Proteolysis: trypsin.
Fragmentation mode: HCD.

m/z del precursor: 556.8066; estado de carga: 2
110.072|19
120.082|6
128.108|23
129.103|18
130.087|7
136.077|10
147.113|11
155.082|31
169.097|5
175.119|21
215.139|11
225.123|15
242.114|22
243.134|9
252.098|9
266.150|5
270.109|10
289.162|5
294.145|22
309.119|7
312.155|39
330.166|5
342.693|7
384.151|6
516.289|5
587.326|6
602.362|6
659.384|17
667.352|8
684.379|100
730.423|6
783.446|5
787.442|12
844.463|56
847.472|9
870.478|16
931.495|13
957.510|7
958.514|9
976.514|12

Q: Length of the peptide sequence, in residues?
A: It contains 10 residues.

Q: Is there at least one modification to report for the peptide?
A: Yes, specifically acetylation on the N-terminus.

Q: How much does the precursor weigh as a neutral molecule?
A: The value is 1111.599 Da, the product of (m/z − 1.00728) and 2.

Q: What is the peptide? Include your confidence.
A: [+42.0106]-ISSVPAINNR
Confidence: 99%

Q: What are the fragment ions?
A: 128.108 is a1, 169.097 is PA internal, 175.119 is y1, 215.139 is a2, 225.123 is b2-H2O, 243.134 is b2, 289.162 is y2, 312.155 is b3-H2O, 330.166 is b3, 342.693 is y6^2+, 516.289 is y4, 587.326 is y5, 667.352 is y6-NH3, 684.379 is y6, 783.446 is y7, 870.478 is y8, 957.510 is y9

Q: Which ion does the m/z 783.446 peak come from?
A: m/z 783.446 is y7: the last 7 residues (VPAINNR), charge 1+.